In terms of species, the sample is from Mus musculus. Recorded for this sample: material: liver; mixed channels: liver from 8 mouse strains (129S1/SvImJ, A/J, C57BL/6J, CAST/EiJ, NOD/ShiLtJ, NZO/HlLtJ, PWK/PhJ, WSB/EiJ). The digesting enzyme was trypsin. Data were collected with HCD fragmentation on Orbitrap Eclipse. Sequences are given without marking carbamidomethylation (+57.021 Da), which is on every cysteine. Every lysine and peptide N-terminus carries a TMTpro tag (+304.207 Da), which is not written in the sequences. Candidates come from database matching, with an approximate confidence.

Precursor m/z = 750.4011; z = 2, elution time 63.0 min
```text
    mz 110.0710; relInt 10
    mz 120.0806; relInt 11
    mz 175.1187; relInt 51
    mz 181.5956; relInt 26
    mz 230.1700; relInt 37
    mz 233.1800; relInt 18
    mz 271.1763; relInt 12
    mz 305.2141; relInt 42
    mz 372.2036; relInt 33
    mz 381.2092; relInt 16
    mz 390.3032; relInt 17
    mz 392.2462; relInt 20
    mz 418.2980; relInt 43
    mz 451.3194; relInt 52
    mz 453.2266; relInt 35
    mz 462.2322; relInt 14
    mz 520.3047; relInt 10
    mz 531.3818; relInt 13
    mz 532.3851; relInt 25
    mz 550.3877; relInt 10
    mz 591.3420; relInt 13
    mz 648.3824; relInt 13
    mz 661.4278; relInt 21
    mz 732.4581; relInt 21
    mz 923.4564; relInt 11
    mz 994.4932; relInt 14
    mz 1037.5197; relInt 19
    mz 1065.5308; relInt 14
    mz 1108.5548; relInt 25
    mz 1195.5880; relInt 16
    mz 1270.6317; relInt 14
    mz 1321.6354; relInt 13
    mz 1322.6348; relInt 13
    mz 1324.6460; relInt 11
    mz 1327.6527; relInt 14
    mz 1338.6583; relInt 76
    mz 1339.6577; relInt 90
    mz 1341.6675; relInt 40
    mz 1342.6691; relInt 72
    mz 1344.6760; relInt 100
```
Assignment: SAGACTAAAFLR
Probability: 99%
Modified residues: only the fixed ones
Calculated mass: 1498.7887 Da
Precursor mass error: -0.7 ppm
Backbone bonds with an ion: 9 of 11
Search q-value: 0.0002
Order not shown by the fragments: C5-T6, F10-L11
Annotation:
```text
    mz 110.0710; relInt 10; ann unassigned
    mz 120.0806; relInt 11; ann F immonium
    mz 175.1187; relInt 51; ann y1
    mz 181.5956; relInt 26; ann unassigned
    mz 230.1700; relInt 37; ann unassigned
    mz 233.1800; relInt 18; ann unassigned
    mz 271.1763; relInt 12; ann y2-NH3
    mz 305.2141; relInt 42; ann tag ion
    mz 372.2036; relInt 33; ann unassigned
    mz 381.2092; relInt 16; ann unassigned
    mz 390.3032; relInt 17; ann unassigned
    mz 392.2462; relInt 20; ann b1
    mz 418.2980; relInt 43; ann unassigned
    mz 451.3194; relInt 52; ann unassigned
    mz 453.2266; relInt 35; ann unassigned
    mz 462.2322; relInt 14; ann unassigned
    mz 520.3047; relInt 10; ann b3
    mz 531.3818; relInt 13; ann unassigned
    mz 532.3851; relInt 25; ann unassigned
    mz 550.3877; relInt 10; ann unassigned
    mz 591.3420; relInt 13; ann b4
    mz 648.3824; relInt 13; ann y6
    mz 661.4278; relInt 21; ann unassigned
    mz 732.4581; relInt 21; ann unassigned
    mz 923.4564; relInt 11; ann b7
    mz 994.4932; relInt 14; ann b8
    mz 1037.5197; relInt 19; ann y10
    mz 1065.5308; relInt 14; ann b9
    mz 1108.5548; relInt 25; ann y11
    mz 1195.5880; relInt 16; ann unassigned
    mz 1270.6317; relInt 14; ann unassigned
    mz 1321.6354; relInt 13; ann unassigned
    mz 1322.6348; relInt 13; ann unassigned
    mz 1324.6460; relInt 11; ann unassigned
    mz 1327.6527; relInt 14; ann unassigned
    mz 1338.6583; relInt 76; ann unassigned
    mz 1339.6577; relInt 90; ann unassigned
    mz 1341.6675; relInt 40; ann unassigned
    mz 1342.6691; relInt 72; ann unassigned
    mz 1344.6760; relInt 100; ann unassigned
```